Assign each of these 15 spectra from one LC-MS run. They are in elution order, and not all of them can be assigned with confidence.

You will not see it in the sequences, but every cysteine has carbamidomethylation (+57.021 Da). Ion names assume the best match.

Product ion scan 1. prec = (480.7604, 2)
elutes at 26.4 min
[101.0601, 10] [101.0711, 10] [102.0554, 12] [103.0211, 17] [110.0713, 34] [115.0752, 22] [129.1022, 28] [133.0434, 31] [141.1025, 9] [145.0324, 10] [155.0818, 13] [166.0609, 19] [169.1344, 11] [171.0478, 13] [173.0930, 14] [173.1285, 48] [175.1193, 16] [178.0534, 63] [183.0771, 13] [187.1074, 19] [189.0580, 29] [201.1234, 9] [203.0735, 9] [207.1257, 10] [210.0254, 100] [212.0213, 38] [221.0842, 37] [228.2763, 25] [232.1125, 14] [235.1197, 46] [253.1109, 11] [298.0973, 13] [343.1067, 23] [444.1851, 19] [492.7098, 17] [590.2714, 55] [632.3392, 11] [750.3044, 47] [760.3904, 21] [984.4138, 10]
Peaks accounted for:
175.1193  y1
632.3392  y5
760.3904  y6
201.1234  b2
173.1285  a2
101.0711  immonium Q
102.0554  immonium E
Hits:
  TVQTNELR, low, 45%

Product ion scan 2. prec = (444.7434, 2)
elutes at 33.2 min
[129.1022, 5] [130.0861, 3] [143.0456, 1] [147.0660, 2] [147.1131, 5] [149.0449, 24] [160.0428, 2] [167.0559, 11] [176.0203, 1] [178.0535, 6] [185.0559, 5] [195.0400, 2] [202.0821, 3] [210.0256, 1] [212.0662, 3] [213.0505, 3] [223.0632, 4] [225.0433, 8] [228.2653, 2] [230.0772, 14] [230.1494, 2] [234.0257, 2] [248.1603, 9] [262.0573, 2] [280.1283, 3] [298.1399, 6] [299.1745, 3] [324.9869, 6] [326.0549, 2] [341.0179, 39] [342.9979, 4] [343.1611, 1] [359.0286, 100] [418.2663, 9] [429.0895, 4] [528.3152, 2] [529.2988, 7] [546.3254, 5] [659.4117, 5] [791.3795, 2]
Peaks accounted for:
147.1131  y1
248.1603  y2
418.2663  y4
546.3254  y5
659.4117  y6
230.0772  b2
343.1611  b3
129.1022  y1-H2O
130.0861  y1-NH3
230.1494  y2-H2O
528.3152  y5-H2O
529.2988  y5-NH3
212.0662  b2-H2O
213.0505  b2-NH3
202.0821  a2
Hits:
  DNIQGITK, high, 90%
Formula: C37H65N11O14
Explained intensity: 24%

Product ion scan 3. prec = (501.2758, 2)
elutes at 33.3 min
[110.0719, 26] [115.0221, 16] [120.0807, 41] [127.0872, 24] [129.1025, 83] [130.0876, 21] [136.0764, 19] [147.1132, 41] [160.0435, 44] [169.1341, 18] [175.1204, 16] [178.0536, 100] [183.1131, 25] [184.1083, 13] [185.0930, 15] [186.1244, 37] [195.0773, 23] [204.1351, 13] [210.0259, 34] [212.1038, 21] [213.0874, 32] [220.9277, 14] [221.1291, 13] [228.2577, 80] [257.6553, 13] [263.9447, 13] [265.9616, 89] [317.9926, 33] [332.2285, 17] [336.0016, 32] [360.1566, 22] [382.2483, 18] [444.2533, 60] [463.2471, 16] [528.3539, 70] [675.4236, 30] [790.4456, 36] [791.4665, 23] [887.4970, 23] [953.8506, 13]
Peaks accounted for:
147.1132  y1
332.2285  y3
528.3539  y5
675.4236  y6
790.4456  y7
887.4970  y8
444.2533  y8^2+
212.1038  b2
129.1025  y1-H2O
130.0876  y1-NH3
195.0773  b2-NH3
184.1083  a2
360.1566  int PDF
382.2483  int PVGK
120.0807  immonium F
Hits:
  NPDFPVGKK, high, 95%
Formula: C46H72N12O13
Explained intensity: 41%

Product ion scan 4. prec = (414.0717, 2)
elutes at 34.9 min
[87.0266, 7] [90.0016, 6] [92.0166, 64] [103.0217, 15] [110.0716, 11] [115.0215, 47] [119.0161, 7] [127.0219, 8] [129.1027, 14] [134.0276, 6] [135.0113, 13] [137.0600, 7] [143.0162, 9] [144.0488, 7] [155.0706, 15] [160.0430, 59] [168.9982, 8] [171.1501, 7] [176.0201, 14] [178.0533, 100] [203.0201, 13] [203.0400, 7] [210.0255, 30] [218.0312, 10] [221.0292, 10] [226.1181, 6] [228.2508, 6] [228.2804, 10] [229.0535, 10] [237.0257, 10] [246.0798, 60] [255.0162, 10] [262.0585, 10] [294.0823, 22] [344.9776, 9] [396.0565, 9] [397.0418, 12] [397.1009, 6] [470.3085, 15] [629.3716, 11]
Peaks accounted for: none
Hits: none found

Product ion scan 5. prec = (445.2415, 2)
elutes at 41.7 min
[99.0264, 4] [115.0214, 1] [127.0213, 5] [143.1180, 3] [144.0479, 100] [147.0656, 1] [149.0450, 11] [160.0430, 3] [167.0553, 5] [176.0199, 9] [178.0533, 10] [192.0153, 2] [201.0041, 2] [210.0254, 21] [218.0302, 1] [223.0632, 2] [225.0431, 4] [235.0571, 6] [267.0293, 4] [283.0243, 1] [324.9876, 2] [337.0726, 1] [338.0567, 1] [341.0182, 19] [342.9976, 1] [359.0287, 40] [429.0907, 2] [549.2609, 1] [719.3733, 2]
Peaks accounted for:
549.2609  y5
719.3733  y7
143.1180  a2
Hits:
  GLGLSTADR, low, 50%

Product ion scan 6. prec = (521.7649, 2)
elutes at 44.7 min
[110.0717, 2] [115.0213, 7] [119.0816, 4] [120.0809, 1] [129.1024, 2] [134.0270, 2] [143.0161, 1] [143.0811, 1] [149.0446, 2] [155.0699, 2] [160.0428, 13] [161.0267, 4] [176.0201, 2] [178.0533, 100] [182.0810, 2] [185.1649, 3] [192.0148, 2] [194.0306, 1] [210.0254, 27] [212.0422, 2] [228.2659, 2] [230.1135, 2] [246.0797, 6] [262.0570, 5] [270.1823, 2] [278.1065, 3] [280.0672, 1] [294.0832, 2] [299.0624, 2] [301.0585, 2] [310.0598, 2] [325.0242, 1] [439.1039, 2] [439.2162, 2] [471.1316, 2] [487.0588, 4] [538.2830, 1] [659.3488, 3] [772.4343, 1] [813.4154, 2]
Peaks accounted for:
439.2162  y3
538.2830  y4
813.4154  y6
230.1135  b2
129.1024  y1-H2O
120.0809  immonium F
Hits:
  TQFQVYEK, very low, 35%

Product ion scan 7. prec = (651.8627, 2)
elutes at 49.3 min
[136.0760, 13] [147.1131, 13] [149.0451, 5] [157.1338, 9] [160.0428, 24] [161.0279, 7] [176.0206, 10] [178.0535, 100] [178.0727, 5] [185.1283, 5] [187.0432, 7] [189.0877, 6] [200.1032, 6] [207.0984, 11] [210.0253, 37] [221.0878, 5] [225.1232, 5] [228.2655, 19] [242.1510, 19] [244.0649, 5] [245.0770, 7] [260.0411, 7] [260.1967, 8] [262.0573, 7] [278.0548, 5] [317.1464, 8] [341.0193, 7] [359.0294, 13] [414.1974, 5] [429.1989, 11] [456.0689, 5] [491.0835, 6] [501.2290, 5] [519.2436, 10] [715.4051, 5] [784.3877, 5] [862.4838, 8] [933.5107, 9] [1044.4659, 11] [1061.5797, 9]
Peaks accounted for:
147.1131  y1
260.1967  y2
715.4051  y6
862.4838  y7
933.5107  y8
1061.5797  y9
242.1510  b2
225.1232  b2-NH3
Hits:
  LQQAFQQAQIK, high, 95%
Formula: C58H95N17O17
Explained intensity: 16%

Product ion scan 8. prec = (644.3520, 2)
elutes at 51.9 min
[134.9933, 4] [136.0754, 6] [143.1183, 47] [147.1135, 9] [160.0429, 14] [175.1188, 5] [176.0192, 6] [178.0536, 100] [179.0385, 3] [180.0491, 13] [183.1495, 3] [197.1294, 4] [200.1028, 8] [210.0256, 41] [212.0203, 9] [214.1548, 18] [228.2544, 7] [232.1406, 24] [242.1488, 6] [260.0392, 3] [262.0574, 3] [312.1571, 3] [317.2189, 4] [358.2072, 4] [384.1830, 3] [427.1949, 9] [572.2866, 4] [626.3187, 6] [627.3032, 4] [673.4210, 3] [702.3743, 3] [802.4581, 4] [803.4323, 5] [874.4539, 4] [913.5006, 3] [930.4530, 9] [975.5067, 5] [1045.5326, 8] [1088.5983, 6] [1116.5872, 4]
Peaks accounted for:
175.1188  y1
702.3743  y6
803.4323  y7
874.4539  y8
975.5067  y9
1088.5983  y10
200.1028  b2
384.1830  y3-NH3
Hits:
  AQLTATTSLPER, high, 85%
Formula: C54H94N16O20
Explained intensity: 9%

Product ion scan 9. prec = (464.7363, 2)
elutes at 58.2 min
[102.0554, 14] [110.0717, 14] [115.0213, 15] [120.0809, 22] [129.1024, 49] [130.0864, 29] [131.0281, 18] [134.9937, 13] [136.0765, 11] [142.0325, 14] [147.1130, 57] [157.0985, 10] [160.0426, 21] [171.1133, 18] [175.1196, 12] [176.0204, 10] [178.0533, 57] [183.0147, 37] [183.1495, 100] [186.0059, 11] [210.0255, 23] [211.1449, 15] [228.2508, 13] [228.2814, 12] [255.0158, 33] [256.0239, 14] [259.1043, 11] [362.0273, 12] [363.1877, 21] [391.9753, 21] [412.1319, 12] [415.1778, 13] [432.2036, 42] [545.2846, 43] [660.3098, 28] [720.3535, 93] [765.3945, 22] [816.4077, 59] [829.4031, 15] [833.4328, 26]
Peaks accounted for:
147.1130  y1
829.4031  y7
157.0985  b2
130.0864  y1-NH3
765.3945  y7-CH4SO
129.1024  a2
120.0809  immonium F
Hits:
  VGMSM(+15.99)FLK, very low, 35%
  VGM(+15.99)SMFLK, very low, 25%
Likely also present: IGVDIPCR/2 at m/z 465.25, with b2 171.1133, y1 175.1196, y3 432.2036, y4 545.2846, y5 660.3098, y7 816.4077

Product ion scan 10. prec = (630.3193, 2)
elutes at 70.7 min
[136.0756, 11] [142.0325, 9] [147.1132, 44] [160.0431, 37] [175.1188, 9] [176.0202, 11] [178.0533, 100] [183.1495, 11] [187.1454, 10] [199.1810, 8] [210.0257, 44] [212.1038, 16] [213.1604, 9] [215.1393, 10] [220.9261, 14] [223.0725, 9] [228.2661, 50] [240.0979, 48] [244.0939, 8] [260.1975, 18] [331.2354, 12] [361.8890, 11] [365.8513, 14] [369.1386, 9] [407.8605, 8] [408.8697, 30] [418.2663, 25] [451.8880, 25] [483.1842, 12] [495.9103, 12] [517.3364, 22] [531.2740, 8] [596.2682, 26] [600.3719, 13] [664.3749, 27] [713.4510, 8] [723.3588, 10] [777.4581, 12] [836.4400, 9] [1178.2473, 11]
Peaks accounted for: none
Hits: not identified

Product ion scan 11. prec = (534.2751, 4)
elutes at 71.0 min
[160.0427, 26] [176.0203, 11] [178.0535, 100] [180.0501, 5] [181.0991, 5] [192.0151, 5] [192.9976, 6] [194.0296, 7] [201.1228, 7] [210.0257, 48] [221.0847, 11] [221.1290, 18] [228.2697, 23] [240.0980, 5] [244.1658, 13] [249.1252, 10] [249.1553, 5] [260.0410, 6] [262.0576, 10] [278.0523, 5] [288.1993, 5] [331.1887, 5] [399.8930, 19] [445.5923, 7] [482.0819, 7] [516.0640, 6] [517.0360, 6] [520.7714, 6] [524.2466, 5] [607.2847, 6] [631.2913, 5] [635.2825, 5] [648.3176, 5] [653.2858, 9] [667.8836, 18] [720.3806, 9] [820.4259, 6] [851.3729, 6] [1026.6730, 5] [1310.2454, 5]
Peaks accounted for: none
Hits: no confident match

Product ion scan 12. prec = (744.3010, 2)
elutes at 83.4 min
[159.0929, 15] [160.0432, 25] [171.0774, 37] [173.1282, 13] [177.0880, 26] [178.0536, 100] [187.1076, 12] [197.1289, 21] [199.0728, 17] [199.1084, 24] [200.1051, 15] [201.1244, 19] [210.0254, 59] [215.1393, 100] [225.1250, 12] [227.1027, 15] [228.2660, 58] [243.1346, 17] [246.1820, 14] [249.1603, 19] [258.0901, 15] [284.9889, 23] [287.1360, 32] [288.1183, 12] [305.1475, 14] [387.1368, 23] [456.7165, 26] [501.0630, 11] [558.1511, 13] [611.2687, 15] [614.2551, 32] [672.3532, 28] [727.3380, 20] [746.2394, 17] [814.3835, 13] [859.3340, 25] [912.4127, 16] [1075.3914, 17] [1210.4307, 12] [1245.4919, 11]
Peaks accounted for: none
Hits: unassigned

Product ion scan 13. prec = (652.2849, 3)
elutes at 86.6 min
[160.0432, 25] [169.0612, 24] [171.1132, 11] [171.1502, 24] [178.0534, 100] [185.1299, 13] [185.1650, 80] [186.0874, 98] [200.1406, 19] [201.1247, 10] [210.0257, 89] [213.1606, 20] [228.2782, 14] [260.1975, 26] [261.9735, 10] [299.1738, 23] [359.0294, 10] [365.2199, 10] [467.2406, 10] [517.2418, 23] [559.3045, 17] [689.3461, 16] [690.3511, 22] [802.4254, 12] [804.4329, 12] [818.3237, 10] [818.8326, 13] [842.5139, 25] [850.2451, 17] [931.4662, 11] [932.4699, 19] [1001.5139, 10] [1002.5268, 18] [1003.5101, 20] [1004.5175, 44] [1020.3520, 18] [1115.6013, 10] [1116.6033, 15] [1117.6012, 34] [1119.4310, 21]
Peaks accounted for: none
Hits: no reliable match

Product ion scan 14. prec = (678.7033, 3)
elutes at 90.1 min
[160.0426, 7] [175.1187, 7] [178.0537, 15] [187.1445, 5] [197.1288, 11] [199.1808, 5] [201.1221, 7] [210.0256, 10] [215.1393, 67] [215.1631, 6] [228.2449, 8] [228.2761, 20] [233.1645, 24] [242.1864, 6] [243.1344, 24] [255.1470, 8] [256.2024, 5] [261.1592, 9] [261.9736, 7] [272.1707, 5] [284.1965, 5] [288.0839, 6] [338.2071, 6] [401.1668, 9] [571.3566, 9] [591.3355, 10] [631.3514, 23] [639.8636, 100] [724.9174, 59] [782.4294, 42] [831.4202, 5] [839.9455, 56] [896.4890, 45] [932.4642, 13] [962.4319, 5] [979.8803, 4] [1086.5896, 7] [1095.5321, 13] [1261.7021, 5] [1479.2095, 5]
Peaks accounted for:
175.1187  y1
272.1707  y2
571.3566  y5
591.3355  y10^2+
639.8636  y11^2+
724.9174  y13^2+
782.4294  y14^2+
839.9455  y15^2+
896.4890  y16^2+
243.1344  b2
255.1470  y2-NH3
1261.7021  y11-NH3
631.3514  y11-NH3^2+
831.4202  y15-NH3^2+
338.2071  b3-H2O
932.4642  b9-H2O
215.1393  a2
201.1221  int SL
288.0839  int DDG
401.1668  int LDDG
Hits:
  ELLDDGLPPREVEVSLPR, very high, 99%
Formula: C89H148N24O30
Explained intensity: 74%

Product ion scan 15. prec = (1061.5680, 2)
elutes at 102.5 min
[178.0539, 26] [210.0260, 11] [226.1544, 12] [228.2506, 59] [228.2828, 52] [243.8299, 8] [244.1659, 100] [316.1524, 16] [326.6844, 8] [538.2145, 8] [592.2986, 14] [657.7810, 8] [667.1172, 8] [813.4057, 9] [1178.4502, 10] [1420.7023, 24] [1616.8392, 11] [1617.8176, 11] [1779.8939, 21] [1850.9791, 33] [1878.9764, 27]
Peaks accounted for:
244.1659  y2
316.1524  b3
592.2986  b5
1420.7023  b12
1616.8392  b14
1779.8939  b15
1878.9764  b16
226.1544  y2-H2O
1850.9791  a16
Hits:
  SDILYLFDRPAEPVYVPK, high, 90%
Formula: C101H152N22O28
Explained intensity: 54%

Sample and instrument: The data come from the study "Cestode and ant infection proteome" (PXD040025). In terms of species, the sample is from Temnothorax nylanderi. Proteins were subjected to digestion with trypsin. For these measurements the instrument was Q Exactive HF and fragmentation was done by HCD.